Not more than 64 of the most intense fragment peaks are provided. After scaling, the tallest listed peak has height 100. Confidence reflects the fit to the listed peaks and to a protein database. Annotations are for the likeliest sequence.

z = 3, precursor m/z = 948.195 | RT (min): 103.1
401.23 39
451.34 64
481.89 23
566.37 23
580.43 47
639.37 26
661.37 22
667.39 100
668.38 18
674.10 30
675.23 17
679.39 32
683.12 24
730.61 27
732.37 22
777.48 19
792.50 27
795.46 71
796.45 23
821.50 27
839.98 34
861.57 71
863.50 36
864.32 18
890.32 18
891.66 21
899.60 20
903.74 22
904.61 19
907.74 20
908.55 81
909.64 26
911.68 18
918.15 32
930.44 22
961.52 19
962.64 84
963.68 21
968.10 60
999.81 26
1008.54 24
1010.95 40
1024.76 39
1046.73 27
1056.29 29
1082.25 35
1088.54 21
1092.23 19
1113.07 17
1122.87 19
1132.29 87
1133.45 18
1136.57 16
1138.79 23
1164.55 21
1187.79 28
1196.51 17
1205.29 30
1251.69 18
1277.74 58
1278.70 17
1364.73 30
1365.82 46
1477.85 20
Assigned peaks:
m/z 451.34: y1
m/z 580.43: y2
m/z 661.37: b3-18
m/z 667.39: y3
m/z 668.38: y3 13C
m/z 674.10: b10-18^2
m/z 679.39: b3
m/z 683.12: b10^2
m/z 730.61: b11-18^2
m/z 777.48: y4-18
m/z 792.50: b4
m/z 795.46: y4
m/z 839.98: y12^2
m/z 863.50: b5
m/z 864.32: b5 13C
m/z 908.55: y5
m/z 909.64: y5 13C
m/z 911.68: b14^2
m/z 962.64: b6
m/z 963.68: b6 13C
m/z 968.10: b15^2
m/z 1024.76: b16^2
m/z 1088.54: b17^2
m/z 1132.29: b18^2
m/z 1136.57: y7
m/z 1164.55: b8
m/z 1187.79: b19-18^2
m/z 1196.51: b19^2
m/z 1251.69: y8
m/z 1277.74: b9
m/z 1278.70: b9 13C
m/z 1364.73: b10
m/z 1365.82: y9
m/z 1477.85: b11
Candidate: (+304.21)-VFQLAVSDLSLNDDILQSEK(+304.21), very strong
Mods: a TMTpro tag on the N-terminus and a TMTpro tag on K20
Chemical formula: C114[13C]14H210N26[15N]4O41
Intensity explained: 62%
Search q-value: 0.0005
Organism: Homo sapiens
Order not fixed by the main ion series: V1-Q3, S7-D8

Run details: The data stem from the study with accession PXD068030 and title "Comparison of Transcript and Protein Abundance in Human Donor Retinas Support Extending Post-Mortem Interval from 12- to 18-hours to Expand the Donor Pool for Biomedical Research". Sampled organism(s): Homo sapiens. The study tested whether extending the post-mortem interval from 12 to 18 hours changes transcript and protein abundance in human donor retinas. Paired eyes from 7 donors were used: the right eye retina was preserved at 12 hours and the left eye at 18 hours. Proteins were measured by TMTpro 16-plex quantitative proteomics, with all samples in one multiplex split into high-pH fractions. Sample conditions: material: retina (macular punch inferior to fovea); mixed in multiplex: post-mortem interval 12 h and 18 h, 7 donors; fraction: high pH fraction 30% acetonitrile. Peptides were generated by digestion with trypsin. Tandem mass spectra were obtained on Orbitrap Eclipse by means of CID fragmentation. Fragment tolerance: 0.5 m/z.